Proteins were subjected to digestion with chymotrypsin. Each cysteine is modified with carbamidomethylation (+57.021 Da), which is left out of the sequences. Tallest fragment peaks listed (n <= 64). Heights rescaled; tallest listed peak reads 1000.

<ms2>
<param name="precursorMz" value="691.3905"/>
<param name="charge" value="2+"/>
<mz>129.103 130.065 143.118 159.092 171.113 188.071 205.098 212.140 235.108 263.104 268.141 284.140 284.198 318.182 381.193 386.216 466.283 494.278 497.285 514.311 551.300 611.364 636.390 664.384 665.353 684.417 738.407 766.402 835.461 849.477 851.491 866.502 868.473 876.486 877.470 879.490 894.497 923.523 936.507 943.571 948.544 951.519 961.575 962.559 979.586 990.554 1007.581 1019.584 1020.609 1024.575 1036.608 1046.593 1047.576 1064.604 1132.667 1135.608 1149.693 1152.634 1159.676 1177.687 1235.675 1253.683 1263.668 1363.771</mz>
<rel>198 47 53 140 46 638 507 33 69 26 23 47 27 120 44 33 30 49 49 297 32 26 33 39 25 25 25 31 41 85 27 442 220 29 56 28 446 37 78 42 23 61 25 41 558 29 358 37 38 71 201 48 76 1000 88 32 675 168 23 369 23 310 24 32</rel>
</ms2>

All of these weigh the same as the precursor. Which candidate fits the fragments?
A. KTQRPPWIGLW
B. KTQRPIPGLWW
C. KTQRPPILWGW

Pick A, KTQRPPWIGLW.

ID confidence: almost certain, 99%
Assigned peaks:
| m/z | ion |
|---|---|
| 143.12 | int. IG-CO |
| 159.09 | imm(W) |
| 171.11 | int. IG |
| 205.10 | y1+ |
| 212.14 | b2-H2O+ |
| 284.14 | int. PW |
| 284.20 | int. IGL |
| 318.18 | y2+ |
| 381.19 | int. PPW |
| 386.22 | int. TQR |
| 494.28 | int. PPWI |
| 497.29 | b4-NH3+ |
| 514.31 | b4+ |
| 551.30 | int. PPWIG |
| 611.36 | b5+ |
| 664.38 | int. PPWIGL |
| 866.50 | a7+ |
| 868.47 | y7+ |
| 876.49 | b7-H2O+ |
| 877.47 | b7-NH3+ |
| 894.50 | b7+ |
| 979.59 | a8+ |
| 990.55 | b8-NH3+ |
| 1007.58 | b8+ |
| 1024.58 | y8+ |
| 1036.61 | a9+ |
| 1046.59 | b9-H2O+ |
| 1047.58 | b9-NH3+ |
| 1064.60 | b9+ |
| 1135.61 | y9-NH3+ |
| 1149.69 | a10+ |
| 1152.63 | y9+ |
| 1159.68 | b10-H2O+ |
| 1177.69 | b10+ |
| 1235.68 | y10-H2O+ |
| 1253.68 | y10+ |